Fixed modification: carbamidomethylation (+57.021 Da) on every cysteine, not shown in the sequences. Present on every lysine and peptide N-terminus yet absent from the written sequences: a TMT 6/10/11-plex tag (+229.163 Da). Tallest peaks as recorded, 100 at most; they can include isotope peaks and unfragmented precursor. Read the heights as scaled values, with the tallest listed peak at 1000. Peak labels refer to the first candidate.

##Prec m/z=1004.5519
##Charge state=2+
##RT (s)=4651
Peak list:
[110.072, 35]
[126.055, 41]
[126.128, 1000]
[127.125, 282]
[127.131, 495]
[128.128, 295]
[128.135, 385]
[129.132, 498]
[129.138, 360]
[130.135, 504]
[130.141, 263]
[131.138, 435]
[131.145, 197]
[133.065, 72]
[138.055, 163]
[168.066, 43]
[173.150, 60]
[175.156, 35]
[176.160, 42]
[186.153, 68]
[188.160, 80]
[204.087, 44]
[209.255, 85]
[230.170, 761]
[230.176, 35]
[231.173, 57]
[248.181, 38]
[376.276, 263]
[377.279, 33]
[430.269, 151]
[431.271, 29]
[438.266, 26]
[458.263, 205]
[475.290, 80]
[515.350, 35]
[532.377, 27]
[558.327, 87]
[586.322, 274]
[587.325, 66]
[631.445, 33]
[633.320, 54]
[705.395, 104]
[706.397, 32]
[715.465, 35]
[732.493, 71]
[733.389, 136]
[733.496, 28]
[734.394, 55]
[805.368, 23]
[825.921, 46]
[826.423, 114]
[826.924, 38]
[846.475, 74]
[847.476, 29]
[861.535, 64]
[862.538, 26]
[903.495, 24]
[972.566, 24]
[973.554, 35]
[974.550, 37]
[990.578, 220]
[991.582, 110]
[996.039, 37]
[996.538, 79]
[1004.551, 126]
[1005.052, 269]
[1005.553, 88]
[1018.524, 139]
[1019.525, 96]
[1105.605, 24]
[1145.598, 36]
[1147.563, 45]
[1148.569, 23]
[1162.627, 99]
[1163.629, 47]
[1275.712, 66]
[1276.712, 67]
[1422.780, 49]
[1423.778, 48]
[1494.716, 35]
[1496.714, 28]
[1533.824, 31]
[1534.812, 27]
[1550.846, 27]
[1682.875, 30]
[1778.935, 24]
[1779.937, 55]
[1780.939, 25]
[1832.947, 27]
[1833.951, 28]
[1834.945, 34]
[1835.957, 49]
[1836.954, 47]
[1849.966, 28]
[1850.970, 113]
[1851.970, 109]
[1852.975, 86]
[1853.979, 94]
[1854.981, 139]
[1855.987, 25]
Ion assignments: 126.13 reporter; 230.17 intact tag; 130.14 reporter; 129.13 reporter; 127.13 reporter; 131.14 reporter; 128.14 reporter; 129.14 reporter; 128.13 reporter; 127.13 reporter; 586.32 b3; 1005.05 prec^2 13C; 130.14 reporter; 376.28 y1; 990.58 y6; 458.26 b2; 131.15 reporter; 430.27 a2; 1018.52 b7; 733.39 b4; 1004.55 prec^2; 991.58 y6 13C; 705.40 a4; 1162.63 y8; 1019.53 b7 13C; 1005.55 prec^2 13C2; 558.33 a3; 996.54 prec-NH3^2 13C; 846.48 b5; 732.49 y4; 1276.71 y9 13C; 587.33 b3 13C; 1275.71 y9; 861.54 y5; 231.17 intact tag 13C; 734.39 b4 13C; 1422.78 y10; 1423.78 y10 13C; 1163.63 y8 13C; 1147.56 b8; 974.55 y6-NH3 13C; 996.04 prec-NH3^2; 1145.60 y8-NH3; 973.55 y6-NH3; 515.35 y2-NH3; 715.47 y4-NH3; 377.28 y1 13C; 631.45 y3; 706.40 a4 13C; 1533.82 y11-NH3; 847.48 b5 13C; 431.27 a2 13C; 733.50 y4 13C; 1550.85 y11; 532.38 y2; 862.54 y5 13C; 903.50 b6; 1105.61 y7; 972.57 y6-H2O; 1148.57 b8 13C
Interpretation: PMQFLGDEETVRK (confidence 99%)
Modifications: only the fixed ones | Formula: C83[13C]8H148N20[15N]2O26S | Calculated monoisotopic mass: 2007.0865 Da | Precursor error: +1.4 ppm | Matched intensity: 81% | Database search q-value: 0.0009 | Observed mass: 2007.089 Da

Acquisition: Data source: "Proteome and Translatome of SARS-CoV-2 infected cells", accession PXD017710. The sample was sourced from Homo sapiens. The sample: run type: fraction series; material: cells; fraction: 5. Protease: trypsin. Instrument: Q Exactive HF (fragmentation by HCD).